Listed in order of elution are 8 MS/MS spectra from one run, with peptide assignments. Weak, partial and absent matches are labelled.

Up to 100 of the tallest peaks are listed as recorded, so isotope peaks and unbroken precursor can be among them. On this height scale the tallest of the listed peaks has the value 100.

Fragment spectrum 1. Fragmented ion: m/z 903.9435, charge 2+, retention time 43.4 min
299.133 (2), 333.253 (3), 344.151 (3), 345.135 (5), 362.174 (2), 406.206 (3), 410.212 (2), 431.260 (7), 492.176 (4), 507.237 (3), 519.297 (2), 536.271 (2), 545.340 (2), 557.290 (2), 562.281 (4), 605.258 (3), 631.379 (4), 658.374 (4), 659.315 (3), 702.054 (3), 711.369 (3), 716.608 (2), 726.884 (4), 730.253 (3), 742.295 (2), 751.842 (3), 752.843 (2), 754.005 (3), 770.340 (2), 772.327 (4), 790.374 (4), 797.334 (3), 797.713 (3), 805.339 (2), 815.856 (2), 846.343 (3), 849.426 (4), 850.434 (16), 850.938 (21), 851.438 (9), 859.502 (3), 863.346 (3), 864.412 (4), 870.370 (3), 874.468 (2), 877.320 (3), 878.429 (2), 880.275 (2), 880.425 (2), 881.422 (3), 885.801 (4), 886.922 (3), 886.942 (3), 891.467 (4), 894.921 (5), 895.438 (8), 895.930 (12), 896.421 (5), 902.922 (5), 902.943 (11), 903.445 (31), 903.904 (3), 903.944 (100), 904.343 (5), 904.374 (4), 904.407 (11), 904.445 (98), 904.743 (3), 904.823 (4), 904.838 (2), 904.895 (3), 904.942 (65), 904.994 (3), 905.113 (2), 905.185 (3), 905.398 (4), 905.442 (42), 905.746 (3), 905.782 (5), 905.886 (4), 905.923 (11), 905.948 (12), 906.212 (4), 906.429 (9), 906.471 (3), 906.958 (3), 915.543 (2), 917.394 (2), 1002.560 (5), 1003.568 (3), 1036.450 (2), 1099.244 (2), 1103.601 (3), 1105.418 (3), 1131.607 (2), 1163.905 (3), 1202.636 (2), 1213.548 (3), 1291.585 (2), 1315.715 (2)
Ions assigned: y4 431.26 | y6 +LS 631.38 | y9 +GLN 915.54 | y10 +S 1002.56 | y11 +E 1131.61 | y12 +A 1202.64 | y13 +L 1315.72 | y13++ 658.37 | b4 492.18 | b5 +L 605.26 | b7 +AE 805.34 | y11-H2O++ 557.29 | b3-CH4SO 299.13 | p-NH3++ 895.44 | p++ 903.94 | y10 M+1 1003.57
Proposed peptides:
1. M[Oxidation]NTELAESGLNLSVGQK - 0.90
Residues the ladder does not order: M1-E4, G9-N11, L12-S13, V14-K17

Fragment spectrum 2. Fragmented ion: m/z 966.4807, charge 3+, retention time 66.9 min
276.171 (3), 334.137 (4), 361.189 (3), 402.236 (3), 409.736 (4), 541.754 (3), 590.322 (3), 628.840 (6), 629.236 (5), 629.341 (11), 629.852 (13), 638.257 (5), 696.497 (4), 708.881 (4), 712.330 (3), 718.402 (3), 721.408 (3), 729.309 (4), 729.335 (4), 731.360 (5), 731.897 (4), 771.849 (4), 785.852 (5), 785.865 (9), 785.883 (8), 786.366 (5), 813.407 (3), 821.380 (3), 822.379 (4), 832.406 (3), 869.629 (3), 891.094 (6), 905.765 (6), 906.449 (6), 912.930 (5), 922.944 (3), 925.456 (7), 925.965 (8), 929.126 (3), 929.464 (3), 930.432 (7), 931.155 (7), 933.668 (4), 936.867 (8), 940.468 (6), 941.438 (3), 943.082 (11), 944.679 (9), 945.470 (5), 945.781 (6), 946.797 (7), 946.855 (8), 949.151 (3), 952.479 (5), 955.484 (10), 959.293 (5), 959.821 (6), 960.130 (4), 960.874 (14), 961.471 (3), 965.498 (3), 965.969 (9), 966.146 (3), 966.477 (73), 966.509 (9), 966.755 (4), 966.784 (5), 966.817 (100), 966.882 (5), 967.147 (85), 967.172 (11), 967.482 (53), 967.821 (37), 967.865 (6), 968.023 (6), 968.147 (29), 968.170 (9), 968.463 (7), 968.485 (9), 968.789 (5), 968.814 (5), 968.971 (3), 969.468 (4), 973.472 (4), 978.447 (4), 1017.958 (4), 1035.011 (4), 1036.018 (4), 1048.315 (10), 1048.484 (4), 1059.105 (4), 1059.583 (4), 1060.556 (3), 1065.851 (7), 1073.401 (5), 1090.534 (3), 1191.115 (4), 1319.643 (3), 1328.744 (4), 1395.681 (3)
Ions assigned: y4 402.24 | y7 +DVD 731.36 | y8 +T 832.41 | y12++ 628.84 | b13++ 729.31 | b14++ +I 785.87 | b15++ +A 821.38 | b18-NH3++ 968.46 | p+++ 966.48 | b14++ M+1 786.37
Proposed peptides:
1. IAFGGEM[Oxidation]DEATRYIAPTILTDVDPGTK - 0.90
Residues the ladder does not order: I1-Y13, P16-L19, D21-D23, P24-K27

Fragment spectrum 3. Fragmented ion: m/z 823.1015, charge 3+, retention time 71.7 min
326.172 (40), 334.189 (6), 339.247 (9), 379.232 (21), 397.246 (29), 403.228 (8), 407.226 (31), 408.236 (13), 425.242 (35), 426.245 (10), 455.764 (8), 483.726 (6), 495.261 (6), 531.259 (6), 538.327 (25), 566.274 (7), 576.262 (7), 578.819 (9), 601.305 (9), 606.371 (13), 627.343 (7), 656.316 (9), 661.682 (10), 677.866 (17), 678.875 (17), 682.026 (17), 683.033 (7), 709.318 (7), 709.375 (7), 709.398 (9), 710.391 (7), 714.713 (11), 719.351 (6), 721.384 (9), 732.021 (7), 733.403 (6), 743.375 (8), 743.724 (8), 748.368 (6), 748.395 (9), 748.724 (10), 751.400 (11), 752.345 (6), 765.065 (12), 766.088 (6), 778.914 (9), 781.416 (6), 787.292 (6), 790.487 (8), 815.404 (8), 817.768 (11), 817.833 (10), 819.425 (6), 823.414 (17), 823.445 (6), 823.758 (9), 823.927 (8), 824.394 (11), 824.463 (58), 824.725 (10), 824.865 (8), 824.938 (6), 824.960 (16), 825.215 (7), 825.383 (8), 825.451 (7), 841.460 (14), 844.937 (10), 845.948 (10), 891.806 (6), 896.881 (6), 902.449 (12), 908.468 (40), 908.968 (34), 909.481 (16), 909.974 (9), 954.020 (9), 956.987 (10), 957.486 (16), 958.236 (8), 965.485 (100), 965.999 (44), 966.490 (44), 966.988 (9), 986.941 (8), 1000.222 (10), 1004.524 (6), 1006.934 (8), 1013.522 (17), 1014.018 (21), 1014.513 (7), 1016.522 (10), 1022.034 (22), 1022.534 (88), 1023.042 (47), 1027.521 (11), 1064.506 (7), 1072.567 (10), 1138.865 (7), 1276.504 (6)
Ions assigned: y10++ 578.82 | y11++ +P 627.34 | y12++ +T 677.87 | y13++ +S 721.38 | y17++ 908.47 | y18++ +N 965.49 | y19++ +L 1022.03 | y20+++ +V 714.71 | y21+++ +T 748.40 | b3 +[Gln->pyro-Glu]-QLT 326.17 | b4 +V 425.24 | b5 +L 538.33 | b7 +NG 709.40 | y18-NH3++ 956.99 | y19-NH3++ 1013.52 | b4-H2O 407.23 | a4 397.25 | b4 M+1 426.25 | y21+++ M+1 748.72 | y17++ M+1 908.97 | y18-NH3++ M+1 957.49 | y19-NH3++ M+1 1014.02 | y19-NH3++ M+2 1014.51
Proposed peptides:
1. [Gln->pyro-Glu]-QLTVLNGAM[Oxidation]VSTPHYSPGLLIEK - 0.90
Residues the ladder does not order: Q1-L2, A8-V10, H14-K23

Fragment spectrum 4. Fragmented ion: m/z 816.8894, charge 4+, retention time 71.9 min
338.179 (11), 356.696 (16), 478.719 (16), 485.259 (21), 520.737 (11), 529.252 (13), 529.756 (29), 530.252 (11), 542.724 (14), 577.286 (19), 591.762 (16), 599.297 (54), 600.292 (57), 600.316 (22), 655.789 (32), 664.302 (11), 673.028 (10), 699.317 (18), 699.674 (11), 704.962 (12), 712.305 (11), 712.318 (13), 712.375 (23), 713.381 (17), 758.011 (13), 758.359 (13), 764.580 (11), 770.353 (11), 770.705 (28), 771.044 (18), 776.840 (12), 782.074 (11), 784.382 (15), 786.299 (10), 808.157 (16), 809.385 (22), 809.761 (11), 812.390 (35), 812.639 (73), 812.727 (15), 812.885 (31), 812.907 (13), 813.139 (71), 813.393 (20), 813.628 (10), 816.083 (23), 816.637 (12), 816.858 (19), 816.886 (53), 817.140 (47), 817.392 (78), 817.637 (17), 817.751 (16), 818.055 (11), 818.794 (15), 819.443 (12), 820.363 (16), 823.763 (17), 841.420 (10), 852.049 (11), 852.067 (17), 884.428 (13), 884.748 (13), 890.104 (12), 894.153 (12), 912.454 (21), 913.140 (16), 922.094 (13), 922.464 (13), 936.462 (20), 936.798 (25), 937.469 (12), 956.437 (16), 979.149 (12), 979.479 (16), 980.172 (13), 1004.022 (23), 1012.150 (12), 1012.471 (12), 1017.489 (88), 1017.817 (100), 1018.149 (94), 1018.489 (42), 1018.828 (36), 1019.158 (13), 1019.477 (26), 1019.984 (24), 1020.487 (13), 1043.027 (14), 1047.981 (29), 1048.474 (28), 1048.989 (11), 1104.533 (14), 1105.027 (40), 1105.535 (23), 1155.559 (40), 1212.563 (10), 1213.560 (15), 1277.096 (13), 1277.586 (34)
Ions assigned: y2 +YR 338.18 | y3 +F 485.26 | y4 +N 599.30 | y5 +I 712.38 | y5++ 356.70 | y6 +E 841.42 | y7 +D 956.44 | y7++ 478.72 | y8++ +T 529.25 | y22+++ 912.45 | y24+++ +EA 979.15 | y25+++ +D 1017.49 | b11++ 655.79 | b12++ +L 712.32 | b13++ +E 776.84 | b14++ +S 820.36 | b17++ +RLE 1019.48 | b18++ +G 1047.98 | b19++ +L 1104.53 | b21++ +TD 1212.56 | b22++ +E 1277.10 | y8-NH3++ 520.74 | y9-NH3++ 577.29 | p-H2O++++ 812.39 | p-NH3++++ 812.64 | p++++ 816.89 | y5 M+1 713.38 | p-NH3++++ M+1 812.89 | p-NH3++++ M+2 813.14 | p-NH3++++ M+3 813.39 | p++++ M+1 817.14 | p++++ M+2 817.39 | p++++ M+3 817.64 | y24+++ M+1 979.48 | y25+++ M+1 1017.82 | y25+++ M+2 1018.15 | y25+++ M+3 1018.49 | b17++ M+1 1019.98 | b17++ M+2 1020.49 | b18++ M+1 1048.47
Proposed peptides:
1. DVDEAYM[Oxidation]NKVELESRLEGLTDEINFYR - 0.99
Residues the ladder does not order: D1-V2, E4-A5, Y6-E11, R15-E17, Y26-R27

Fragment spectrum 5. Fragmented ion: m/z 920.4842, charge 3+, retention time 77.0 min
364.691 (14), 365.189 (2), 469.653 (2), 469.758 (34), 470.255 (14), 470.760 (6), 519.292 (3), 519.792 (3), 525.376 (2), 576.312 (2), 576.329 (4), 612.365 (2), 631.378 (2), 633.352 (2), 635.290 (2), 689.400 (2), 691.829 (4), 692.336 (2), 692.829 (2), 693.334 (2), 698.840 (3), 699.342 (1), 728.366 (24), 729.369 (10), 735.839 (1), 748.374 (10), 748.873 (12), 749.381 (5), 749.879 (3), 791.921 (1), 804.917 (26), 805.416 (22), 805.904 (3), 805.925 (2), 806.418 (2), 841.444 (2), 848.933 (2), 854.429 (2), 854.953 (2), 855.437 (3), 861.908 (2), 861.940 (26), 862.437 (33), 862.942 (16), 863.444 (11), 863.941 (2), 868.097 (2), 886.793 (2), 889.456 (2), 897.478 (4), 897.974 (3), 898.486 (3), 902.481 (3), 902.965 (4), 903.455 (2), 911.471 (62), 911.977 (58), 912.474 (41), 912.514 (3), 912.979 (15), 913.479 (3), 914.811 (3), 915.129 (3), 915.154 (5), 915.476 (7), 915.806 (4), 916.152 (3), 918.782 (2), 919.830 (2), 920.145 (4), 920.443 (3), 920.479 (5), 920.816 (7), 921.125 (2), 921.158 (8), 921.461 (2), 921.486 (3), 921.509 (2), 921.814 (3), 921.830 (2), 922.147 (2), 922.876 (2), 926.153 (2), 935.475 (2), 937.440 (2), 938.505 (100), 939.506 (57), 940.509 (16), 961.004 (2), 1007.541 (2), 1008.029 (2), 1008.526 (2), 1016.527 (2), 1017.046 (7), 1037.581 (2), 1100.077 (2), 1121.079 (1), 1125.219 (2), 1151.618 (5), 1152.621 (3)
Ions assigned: y6 728.37 | y6++ 364.69 | y7 +I 841.44 | y8 +P 938.51 | y8++ 469.76 | y9 +V 1037.58 | y9++ 519.29 | y10 +N 1151.62 | y10++ 576.31 | y12++ +LL 689.40 | b11++ 635.29 | b12++ +I 691.83 | b13++ +L 748.37 | b14++ +L 804.92 | b15++ +N 861.94 | b16++ +V 911.47 | b18++ +PI 1016.53 | b16-H2O++ 902.48 | b16-NH3++ 902.97 | b18-H2O++ 1007.54 | b18-NH3++ 1008.03 | p-NH3+++ 914.81 | p+++ 920.48 | y8++ M+1 470.26 | y8++ M+2 470.76 | y9++ M+1 519.79 | b12++ M+1 692.34 | y6 M+1 729.37 | b13++ M+1 748.87 | b13++ M+2 749.38 | b13++ M+3 749.88 | b14++ M+1 805.42 | b15++ M+1 862.44 | b15++ M+2 862.94 | b15++ M+3 863.44 | b16++ M+1 911.98 | b16++ M+2 912.47 | b16++ M+3 912.98 | p+++ M+1 920.82 | p+++ M+2 921.16 | p+++ M+3 921.49 | y8 M+1 939.51 | y8 M+2 940.51 | b18-NH3++ M+1 1008.53 | y10 M+1 1152.62
Proposed peptides:
1. VDFSLSSDRDFILLNVPIPQEQAR - 0.90
Residues the ladder does not order: V1-F11, P19-R24

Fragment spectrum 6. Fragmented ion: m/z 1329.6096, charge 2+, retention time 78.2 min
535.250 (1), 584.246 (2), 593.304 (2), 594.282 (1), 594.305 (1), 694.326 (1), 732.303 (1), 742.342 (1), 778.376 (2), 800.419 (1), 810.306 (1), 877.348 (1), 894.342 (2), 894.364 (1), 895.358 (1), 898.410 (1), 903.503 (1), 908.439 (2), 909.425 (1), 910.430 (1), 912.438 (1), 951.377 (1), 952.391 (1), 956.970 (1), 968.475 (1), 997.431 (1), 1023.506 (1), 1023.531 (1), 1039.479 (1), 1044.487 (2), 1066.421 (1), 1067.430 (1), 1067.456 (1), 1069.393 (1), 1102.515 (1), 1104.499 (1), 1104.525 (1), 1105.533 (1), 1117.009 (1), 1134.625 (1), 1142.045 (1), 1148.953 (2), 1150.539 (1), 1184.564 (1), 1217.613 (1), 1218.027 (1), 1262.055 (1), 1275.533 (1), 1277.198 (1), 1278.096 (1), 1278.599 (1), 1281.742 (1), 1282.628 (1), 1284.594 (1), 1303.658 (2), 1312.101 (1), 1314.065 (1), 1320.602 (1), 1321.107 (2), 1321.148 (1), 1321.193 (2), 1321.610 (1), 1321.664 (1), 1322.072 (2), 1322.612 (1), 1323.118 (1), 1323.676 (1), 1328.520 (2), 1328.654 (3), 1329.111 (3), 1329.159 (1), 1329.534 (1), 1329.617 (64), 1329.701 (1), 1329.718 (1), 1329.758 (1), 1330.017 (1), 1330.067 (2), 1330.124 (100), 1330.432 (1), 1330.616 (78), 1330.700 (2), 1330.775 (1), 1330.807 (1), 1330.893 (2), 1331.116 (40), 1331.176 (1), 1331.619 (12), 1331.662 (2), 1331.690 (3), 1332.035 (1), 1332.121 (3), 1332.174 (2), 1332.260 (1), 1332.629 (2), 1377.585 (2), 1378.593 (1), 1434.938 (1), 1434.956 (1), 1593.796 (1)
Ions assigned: y5 593.30 | y8 +PAM[Oxidation] 908.44 | y10 +YL 1184.56 | y19++ 1102.52 | b5 584.25 | b7 +YF 894.36 | b8 +G 951.38 | b9 +D 1066.42 | b12 +PLT 1377.59 | p-H2O++ 1320.60 | p++ 1329.62 | y5 M+1 594.31 | b9 M+1 1067.43 | p-H2O++ M+1 1321.11 | p-H2O++ M+2 1321.61 | b12 M+1 1378.59
Proposed peptides:
1. GSYFEYFGDPLTPYLPAM[Oxidation]PSSFR - 0.99
Residues the ladder does not order: G1-F4, Y6-F7, P10-T12, Y14-L15, P16-M18, P19-R23

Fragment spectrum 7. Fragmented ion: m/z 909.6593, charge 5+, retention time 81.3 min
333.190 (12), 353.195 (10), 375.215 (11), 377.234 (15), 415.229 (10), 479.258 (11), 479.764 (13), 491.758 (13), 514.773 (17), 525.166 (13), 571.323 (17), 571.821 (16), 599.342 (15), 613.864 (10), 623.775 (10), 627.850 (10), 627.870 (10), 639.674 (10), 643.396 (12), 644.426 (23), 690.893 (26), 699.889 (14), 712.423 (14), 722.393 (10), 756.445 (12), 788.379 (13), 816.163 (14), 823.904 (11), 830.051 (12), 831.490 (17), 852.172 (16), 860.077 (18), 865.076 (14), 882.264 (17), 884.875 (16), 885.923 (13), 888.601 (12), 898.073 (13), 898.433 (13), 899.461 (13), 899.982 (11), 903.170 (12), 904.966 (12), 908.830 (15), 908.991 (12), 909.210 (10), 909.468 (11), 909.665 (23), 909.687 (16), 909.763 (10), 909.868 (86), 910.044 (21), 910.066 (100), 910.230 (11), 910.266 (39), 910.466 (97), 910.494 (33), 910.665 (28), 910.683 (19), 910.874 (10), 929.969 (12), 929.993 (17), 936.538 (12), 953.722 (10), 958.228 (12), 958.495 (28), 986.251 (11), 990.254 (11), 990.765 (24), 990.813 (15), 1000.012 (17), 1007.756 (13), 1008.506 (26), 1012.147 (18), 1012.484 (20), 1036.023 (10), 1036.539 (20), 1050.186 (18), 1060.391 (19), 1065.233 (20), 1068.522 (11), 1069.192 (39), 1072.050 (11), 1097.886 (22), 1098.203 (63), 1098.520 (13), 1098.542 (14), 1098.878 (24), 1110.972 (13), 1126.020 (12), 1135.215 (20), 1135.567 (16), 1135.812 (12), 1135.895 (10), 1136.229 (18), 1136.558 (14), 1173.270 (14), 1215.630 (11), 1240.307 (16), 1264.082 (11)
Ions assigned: y27+++ 1068.52 | y29+++ +IS 1135.22 | b33+++ 1215.63 | p^5 909.67 | p^5 M+1 909.87 | p^5 M+2 910.07 | p^5 M+3 910.27
Proposed peptides:
1. FGAQLAQIQALISGIEAQLSDVRADTERQNQEYQHLM[Oxidation]DIK - 0.60

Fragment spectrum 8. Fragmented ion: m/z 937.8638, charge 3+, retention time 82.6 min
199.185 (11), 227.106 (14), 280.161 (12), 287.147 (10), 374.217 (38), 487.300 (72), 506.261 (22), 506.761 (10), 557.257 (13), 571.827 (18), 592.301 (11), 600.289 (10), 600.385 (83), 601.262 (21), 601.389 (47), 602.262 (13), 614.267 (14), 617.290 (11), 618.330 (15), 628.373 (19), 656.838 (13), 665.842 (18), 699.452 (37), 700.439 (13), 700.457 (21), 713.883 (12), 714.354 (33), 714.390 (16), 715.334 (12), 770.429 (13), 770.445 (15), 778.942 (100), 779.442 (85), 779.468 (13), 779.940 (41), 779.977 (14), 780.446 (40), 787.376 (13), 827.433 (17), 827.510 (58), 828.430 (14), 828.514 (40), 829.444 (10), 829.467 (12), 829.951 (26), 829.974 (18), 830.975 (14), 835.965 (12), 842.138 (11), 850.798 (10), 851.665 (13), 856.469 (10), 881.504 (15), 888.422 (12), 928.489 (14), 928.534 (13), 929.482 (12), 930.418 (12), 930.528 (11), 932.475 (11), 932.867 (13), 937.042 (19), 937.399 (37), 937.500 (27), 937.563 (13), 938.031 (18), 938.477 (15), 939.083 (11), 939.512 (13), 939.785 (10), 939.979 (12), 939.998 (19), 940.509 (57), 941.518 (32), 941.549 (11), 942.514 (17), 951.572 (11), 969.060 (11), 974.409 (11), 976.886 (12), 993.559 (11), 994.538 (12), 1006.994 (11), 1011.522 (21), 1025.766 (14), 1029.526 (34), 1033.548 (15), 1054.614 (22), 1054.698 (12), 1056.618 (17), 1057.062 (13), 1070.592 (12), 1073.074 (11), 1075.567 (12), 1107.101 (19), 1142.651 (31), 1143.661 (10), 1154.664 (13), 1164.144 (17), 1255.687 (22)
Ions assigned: y3 +QAR 374.22 | y4 +I 487.30 | y5 +I 600.39 | y6 +V 699.45 | y7 +Q 827.51 | y10 +SDI 1142.65 | y10++ 571.83 | y11++ +L 628.37 | y14++ +PGF 778.94 | y15++ +T 829.47 | b7 827.43 | b8 +I 940.51 | b10 +LT 1154.66 | b11 +T 1255.69 | y14-NH3++ 770.43 | a2 199.19 | internal PENPY 601.26 | internal PGFLSD 617.29 | y5 M+1 601.39 | internal PENPY M+1 602.26 | y6 M+1 700.46 | y14++ M+1 779.44 | y14++ M+2 779.94 | y14++ M+3 780.45 | b7 M+1 828.43 | y7 M+1 828.51 | y15++ M+1 829.97 | b8 M+1 941.52 | b8 M+2 942.51 | y10 M+1 1143.66
Proposed peptides:
1. IIPENPYILTTPGFLSDIQVIIQAR - 0.90
Residues the ladder does not order: I1-Y7, L9-T10, P12-F14, S16-I18, Q23-R25

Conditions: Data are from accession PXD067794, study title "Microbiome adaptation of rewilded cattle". The specimen is from Bos taurus. Sample conditions: material: feces; setting: rewilded free-ranging herd, forest and coastal foraging; extract: microbial cell protein, in-gel tryptic digest. Digestion of the proteins employed trypsin. Instrument for these spectra: timsTOF Pro.